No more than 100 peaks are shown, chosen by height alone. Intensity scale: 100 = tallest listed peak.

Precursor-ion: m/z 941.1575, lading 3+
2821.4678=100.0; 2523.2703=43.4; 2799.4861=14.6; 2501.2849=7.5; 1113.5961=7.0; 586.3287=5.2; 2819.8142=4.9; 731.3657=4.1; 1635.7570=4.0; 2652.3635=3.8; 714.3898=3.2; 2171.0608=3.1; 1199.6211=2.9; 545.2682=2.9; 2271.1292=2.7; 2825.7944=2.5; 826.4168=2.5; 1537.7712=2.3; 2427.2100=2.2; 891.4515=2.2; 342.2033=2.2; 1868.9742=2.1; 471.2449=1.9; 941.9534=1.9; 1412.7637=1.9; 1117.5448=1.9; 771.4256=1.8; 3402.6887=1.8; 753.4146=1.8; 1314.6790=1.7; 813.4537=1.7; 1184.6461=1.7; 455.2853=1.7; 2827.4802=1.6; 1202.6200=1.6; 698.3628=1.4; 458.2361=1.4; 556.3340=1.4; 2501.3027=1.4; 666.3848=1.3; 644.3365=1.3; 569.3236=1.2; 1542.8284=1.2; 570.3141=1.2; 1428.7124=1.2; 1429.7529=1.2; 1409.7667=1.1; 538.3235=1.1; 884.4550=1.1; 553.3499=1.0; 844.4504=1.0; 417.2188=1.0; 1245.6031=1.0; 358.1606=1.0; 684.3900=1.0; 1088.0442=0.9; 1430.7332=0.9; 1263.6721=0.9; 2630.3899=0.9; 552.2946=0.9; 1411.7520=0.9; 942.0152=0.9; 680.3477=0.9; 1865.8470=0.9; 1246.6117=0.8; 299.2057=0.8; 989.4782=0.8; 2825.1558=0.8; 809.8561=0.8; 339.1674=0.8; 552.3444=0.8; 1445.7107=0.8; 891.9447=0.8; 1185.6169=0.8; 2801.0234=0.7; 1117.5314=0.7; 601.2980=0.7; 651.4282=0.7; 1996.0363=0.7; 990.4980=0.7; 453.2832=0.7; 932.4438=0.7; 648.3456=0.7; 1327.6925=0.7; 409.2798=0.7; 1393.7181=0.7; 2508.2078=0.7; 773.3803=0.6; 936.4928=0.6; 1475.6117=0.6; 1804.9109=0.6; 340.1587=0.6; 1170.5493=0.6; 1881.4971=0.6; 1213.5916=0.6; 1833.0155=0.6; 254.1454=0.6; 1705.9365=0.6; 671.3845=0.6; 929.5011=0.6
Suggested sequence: GLKPGVVYEGQLISIQQYGHQEVTR + a sodium ion in place of a proton (+21.982 Da) (site open) (weak)
Observed mass: 2820.451 Da
Fragment matches:
299.2057 → b3
453.2832 → b5
651.4282 → b7
826.4168 → y7
884.4550 → y23+++
989.4782 → y8
1117.5448 → y9
1245.6031 → y10
1246.6117 → y10 isotope
1263.6721 → b12
1445.7107 → y12
2171.0608 → y18
2523.2703 → y22
2821.4678 → prec

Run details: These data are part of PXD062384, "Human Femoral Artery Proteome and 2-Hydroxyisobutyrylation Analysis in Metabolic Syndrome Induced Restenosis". The sample originates from Homo sapiens. The peptides result from digestion with trypsin. Spectra from timsTOF Pro. Multiply charged fragments may be listed at their singly charged m/z, since the data were charge-deconvoluted.